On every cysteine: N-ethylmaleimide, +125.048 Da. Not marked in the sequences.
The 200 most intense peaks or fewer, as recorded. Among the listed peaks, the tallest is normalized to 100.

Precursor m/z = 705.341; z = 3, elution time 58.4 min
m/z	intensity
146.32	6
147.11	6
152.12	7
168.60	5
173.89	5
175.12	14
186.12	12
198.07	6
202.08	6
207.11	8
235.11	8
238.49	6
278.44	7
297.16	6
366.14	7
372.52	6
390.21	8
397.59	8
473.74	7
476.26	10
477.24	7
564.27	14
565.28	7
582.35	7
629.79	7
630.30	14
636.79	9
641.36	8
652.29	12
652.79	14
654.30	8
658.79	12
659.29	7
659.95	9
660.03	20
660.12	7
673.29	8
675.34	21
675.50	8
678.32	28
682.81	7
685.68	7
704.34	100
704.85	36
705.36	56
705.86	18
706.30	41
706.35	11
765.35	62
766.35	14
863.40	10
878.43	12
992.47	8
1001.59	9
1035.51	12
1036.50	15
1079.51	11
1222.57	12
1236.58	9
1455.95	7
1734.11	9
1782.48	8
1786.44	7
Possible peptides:
  KLSVSM[+15.9949]QSSASNLSNSSTNR (probable)
PTMs: oxidation on M6; Chemical formula: C82H144N28O35S; Protein: Mediator of RNA polymerase II transcription subunit 26 (MED26, Q9V4F9); Position in protein: 477-496; Order taken from the database: K1-A10, S11-N12, T18-N19
Matched peaks:
y1	175.12
y3	390.21
b9-H2O^2+	473.74
y4	477.24
y5	564.27
y5 isotope	565.28
y13-NH3^2+	654.30
b13^2+	675.34
y6	678.32
y7	765.35
y7 isotope	766.35
y8	878.43
b10	1035.51
y10	1079.51
b12	1236.58

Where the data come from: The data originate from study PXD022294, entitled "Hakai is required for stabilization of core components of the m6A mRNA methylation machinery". organism=Drosophila melanogaster. The sample: strain: S2R+; material: cells; genotype: control knockdown (lacZ dsRNA). The peptides come from proteins digested with trypsin. Note that the data were acquired on Q Exactive Plus with HCD fragmentation.